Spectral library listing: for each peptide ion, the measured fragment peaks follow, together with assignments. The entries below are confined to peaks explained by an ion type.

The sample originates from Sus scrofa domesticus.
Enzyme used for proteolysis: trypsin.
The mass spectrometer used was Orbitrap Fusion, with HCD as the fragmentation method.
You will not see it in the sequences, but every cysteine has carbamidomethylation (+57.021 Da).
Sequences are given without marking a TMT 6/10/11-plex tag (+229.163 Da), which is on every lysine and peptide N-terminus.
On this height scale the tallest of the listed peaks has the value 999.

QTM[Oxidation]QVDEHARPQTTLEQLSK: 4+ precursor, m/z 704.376
	101.071 | 101 = immonium Q
	102.055 | 93 = immonium E
	110.071 | 136 = immonium H
	230.170 | 533 = intact tag
	343.723 | 57 = y4-H2O²⁺
	344.213 | 60 = y4-NH3²⁺
	358.228 | 59 = b1
	376.275 | 400 = y1
	459.276 | 88 = b2
	463.307 | 999 = y2
	576.391 | 402 = y3
	606.310 | 127 = b3
	623.641 | 70 = b14³⁺
	670.368 | 67 = b4-CH4SO
	687.423 | 159 = y4-NH3
	734.370 | 69 = b4
	833.491 | 96 = y5
	884.462 | 113 = b6-CH4SO
	925.954 | 86 = b14-H2O²⁺
	934.957 | 76 = b14²⁺
	948.462 | 78 = b6
	1056.020 | 93 = b16²⁺
ID confidence: confident, 99%